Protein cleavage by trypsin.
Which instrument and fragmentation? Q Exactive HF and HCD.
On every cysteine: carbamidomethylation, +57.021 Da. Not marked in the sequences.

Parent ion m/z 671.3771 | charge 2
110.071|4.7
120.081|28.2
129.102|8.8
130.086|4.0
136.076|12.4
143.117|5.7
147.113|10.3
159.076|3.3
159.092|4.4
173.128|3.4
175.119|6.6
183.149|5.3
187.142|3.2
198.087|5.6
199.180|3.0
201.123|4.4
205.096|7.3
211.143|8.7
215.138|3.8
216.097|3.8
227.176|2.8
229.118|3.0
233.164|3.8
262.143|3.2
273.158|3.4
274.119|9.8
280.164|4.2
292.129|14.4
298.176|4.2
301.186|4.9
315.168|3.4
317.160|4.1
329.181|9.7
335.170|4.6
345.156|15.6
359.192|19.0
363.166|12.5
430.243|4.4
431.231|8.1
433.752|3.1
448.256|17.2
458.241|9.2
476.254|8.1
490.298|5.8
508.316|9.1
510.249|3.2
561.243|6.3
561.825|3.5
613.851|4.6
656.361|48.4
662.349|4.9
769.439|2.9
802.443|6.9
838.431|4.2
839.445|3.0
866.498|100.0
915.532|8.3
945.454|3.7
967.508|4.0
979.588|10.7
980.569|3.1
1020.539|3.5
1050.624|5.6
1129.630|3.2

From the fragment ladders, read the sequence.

The 2+ precursor at m/z 671.3771 corresponds to a neutral mass of 1340.740 Da.

Beginning at water plus a proton (19.018), read the y ions from the C-terminus:
y1 147.113: +128.095 = K
y2 262.143: +115.030 = D
y3 359.192: +97.049 = P
y? 656.361: +297.169 = residues left unassigned
y? 769.439: +113.078 = L/I
y? 866.498: +97.059 = P
y? 979.588: +113.090 = L/I
y? 1050.624: +71.036 = A
What is left from the last y ion to MH+: 291.12 = a gap that may be Q + Y (this step gives no order)

b-ion ladder, read starting at the N-terminus, from a single proton (1.007):
b2 205.096: +204.089 = a gap that may be F + G (this step gives no order)
b3 292.129: +87.033 = S
b4 363.166: +71.037 = A
b5 476.254: +113.088 = L/I

That gives <204.089>SALPL<297.169>PDK; these steps do not settle the rest. Leu and Ile weigh the same, so both are written L.

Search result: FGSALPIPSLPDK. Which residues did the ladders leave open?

FG weighs 204.090, for the gap of 204.089.
PSL weighs 297.169, for the gap of 297.169.
The peptide's calculated mass is 1340.734 Da.

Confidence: 99%
Peak assignments:
immonium F	120.081
y1-H2O	129.102
y1-NH3	130.086
y1	147.113
int. SA	159.076
int. SL-CO	173.128
int. LP-CO	183.149
int. GSA-H2O	198.087
int. SL	201.123
b2	205.096
int. LP	211.143
int. GSA	216.097
y2	262.143
b3-H2O	274.119
int. IPS-H2O	280.164
b3	292.129
int. IPS	298.176
int. GSAL	329.181
a4	335.170
b4-H2O	345.156
y3	359.192
b4	363.166
y8++	433.752
a5	448.256
b5-H2O	458.241
b5	476.254
y9++	490.298
int. PIPSL	508.316
y6	656.361
y7	769.439
y8	866.498
y9	979.588
y10	1050.624